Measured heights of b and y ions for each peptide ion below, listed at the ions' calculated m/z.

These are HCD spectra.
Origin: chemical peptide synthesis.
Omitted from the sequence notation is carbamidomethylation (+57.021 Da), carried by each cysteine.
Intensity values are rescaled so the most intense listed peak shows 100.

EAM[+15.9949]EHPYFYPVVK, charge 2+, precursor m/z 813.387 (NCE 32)
147.113 48 y1
201.087 3 b2
246.181 64 y2
345.250 6 y3
348.122 10 b3
437.674 2 b7++
442.302 74 y4
477.165 5 b4
506.779 3 y8++
511.208 7 b8++
575.308 9 y9++
592.740 12 b9++
605.366 17 y5
614.224 39 b5
639.830 3 y10++
641.266 15 b10++
690.800 2 b11++
711.277 3 b6
713.347 8 y11++
748.866 5 y12++
752.434 10 y6
874.340 8 b7
915.497 9 y7
1012.550 100 y8
1021.408 40 b8
1149.609 10 y9
1184.472 74 b9
1278.652 5 y10
1281.525 2 b10
1380.593 22 b11
1479.661 6 b12

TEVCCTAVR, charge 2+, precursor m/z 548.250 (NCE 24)
175.119 9 y1
231.098 92 b2
274.187 5 y2
330.166 20 b3
345.224 6 y3
383.670 11 y6++
433.205 50 y7++
446.272 9 y4
490.197 5 b4
497.726 3 y8++
606.303 33 y5
650.227 1 b5
766.333 83 y6
822.312 1 b7
865.402 100 y7
994.444 2 y8

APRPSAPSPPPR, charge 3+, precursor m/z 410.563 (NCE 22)
169.097 1 b2
175.119 2 y1
233.642 52 y4++
255.145 1 b5++
272.172 2 y2
290.664 4 b6++
325.198 3 b3
325.685 41 y6++
339.190 20 b7++
361.203 1 y7++
369.224 24 y3
382.706 19 b8++
431.233 1 b9++
466.277 79 y4
509.283 9 b5
553.309 22 y5
579.823 2 y11++
580.320 100 b6
650.362 7 y6
764.405 16 b8

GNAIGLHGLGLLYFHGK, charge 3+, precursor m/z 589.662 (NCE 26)
172.072 24 b2
204.134 3 y2
243.109 24 b3
326.166 4 y5++
341.193 4 y3
356.193 4 b4
382.708 8 y6++
439.250 2 y7++
467.761 2 y8++
488.262 7 y4
502.288 3 b11++
552.814 2 y10++
621.343 15 y11++
651.325 22 y5
677.885 5 y12++
706.396 100 y13++
762.938 62 y14++
764.409 13 y6
798.456 56 y15++
833.463 2 b9
877.493 2 y7
890.484 4 b10
934.515 8 y8
1003.568 8 b11
1104.620 6 y10
1116.652 2 b12

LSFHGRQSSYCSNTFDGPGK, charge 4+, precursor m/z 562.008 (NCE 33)
147.113 18 y1
151.097 2 y3++
179.608 1 y4++
201.123 14 b2
204.134 17 y2
301.187 37 y3
310.656 5 y6++
358.208 100 y4
361.179 2 y7++
413.720 2 b7++
473.235 93 y5
485.251 6 b4
500.752 37 b9++
542.272 2 b5
542.576 5 b14+++
582.283 32 b10++
620.304 52 y6
662.299 32 b11++
681.299 2 b18+++
705.815 19 b12++
721.352 29 y7
762.836 28 b13++
813.360 3 b14++
835.394 6 y8
913.464 3 b8
922.427 2 y9
1000.496 7 b9
1163.559 8 b10

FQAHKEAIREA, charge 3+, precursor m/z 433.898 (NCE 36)
276.134 8 b2
347.171 2 b3
375.199 13 y3
408.732 6 y7++
477.262 31 y8++
488.283 26 y4
512.780 7 y9++
559.320 57 y5
688.362 94 y6
816.457 100 y7
953.516 17 y8
1024.553 2 y9

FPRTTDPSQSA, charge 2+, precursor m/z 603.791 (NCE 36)
177.087 20 y2
305.146 2 y3
359.680 8 b6++
401.230 3 b3
408.206 2 b7++
451.722 3 b8++
489.230 2 y5
603.325 3 b5
718.352 100 b6
815.405 4 b7
902.437 18 b8
1030.495 10 b9

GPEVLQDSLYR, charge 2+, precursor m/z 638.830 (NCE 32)
155.081 39 b2
175.119 14 y1
284.124 71 b3
338.182 11 y2
383.193 16 b4
451.266 8 y3
496.277 5 b5
538.298 49 y4
610.320 5 y10++
653.325 24 y5
781.384 60 y6
894.468 100 y7
993.536 40 y8
1122.579 21 y9